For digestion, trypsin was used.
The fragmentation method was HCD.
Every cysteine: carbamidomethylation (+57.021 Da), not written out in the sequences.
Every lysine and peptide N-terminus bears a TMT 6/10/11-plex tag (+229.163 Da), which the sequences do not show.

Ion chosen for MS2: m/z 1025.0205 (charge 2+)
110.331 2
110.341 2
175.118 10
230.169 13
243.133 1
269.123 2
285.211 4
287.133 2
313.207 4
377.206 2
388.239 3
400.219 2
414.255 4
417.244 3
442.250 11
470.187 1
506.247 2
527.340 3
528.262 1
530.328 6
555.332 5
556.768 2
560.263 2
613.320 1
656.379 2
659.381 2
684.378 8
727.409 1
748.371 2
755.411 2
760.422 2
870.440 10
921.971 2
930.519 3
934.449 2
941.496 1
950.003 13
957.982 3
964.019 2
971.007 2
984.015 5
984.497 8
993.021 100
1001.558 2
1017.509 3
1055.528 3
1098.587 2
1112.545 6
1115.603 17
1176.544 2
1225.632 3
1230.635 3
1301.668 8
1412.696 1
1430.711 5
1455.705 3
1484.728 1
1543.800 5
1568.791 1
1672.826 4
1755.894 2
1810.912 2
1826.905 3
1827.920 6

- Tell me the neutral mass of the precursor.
  Taking the proton mass 1.00728 off the m/z and then multiplying by 2 gives 2048.026 Da.

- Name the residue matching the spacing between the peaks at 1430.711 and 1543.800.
  Subtraction gives 113.089, which matches the residue mass of leucine or isoleucine (L/I) (113.084).

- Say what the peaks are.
  y1 = 175.12, y3 = 417.24, y4 = 530.33, y5 = 659.38, y6 = 760.42, y8 = 930.52, y9 = 1001.56, y10 = 1115.60, y11 = 1230.64, y12 = 1301.67, y13 = 1430.71, y14 = 1543.80, y15 = 1672.83, b1 = 377.21, b2 = 506.25, b4 = 748.37, b6 = 934.45, b9 = 1176.54, y2-NH3 = 287.13, y3-NH3 = 400.22, y10-NH3 = 1098.59, y13-H2O = 1412.70, b2-CH4SO = 442.25, b3-CH4SO = 555.33, b4-CH4SO = 684.38, b5-CH4SO = 755.41, b6-CH4SO = 870.44, b9-CH4SO = 1112.55, b10-CH4SO = 1225.63, b12-CH4SO = 1455.71, b13-CH4SO = 1568.79, precursor-CH4SO 2+ = 993.02, cleaved tag = 230.17

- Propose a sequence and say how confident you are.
  1. M[Oxidation]ELEADNAGITEILER (99%)

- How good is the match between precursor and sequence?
  The calculated value is m/z 1025.0222, and the resulting error is -1.7 ppm.

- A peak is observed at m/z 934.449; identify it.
  That peak, m/z 934.449, is b6: the first 6 residues (MELEAD), charge 1+.